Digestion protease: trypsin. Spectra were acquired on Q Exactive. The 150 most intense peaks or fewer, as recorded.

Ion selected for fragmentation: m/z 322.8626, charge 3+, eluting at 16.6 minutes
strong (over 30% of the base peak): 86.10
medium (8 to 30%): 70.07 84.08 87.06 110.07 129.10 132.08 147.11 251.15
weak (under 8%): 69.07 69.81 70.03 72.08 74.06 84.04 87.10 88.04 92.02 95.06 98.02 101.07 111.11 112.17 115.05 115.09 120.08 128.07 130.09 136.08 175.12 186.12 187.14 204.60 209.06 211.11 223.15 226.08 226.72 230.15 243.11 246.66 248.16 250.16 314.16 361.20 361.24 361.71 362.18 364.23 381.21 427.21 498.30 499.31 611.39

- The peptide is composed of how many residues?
  Length: 8 residues.

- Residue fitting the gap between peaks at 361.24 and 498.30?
  Gap: 137.06 | Match: histidine (H) | Residue mass: 137.06

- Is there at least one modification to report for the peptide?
  Negative.

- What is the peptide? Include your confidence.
  LNQLHLTK (99%)

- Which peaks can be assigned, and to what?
  74.06 = y1^2, 84.04 = Imm-Q-NH3, 84.08 = Imm-K-NH3, 86.10 = Imm-L/I, 87.06 = Imm-N, 87.10 = Imm-L/I isotope, 101.07 = Imm-Q, 110.07 = Imm-H, 129.10 = y1-H2O, 130.09 = y1-NH3, 147.11 = y1, 211.11 = b2-NH3, 223.15 = internal LH-CO, 230.15 = y2-H2O, 243.11 = internal NQ, 248.16 = y2, 251.15 = internal LH, 361.24 = y3, 361.71 = y6-NH3^2, 364.23 = internal LHL, 498.30 = y4, 499.31 = y4 isotope, 611.39 = y5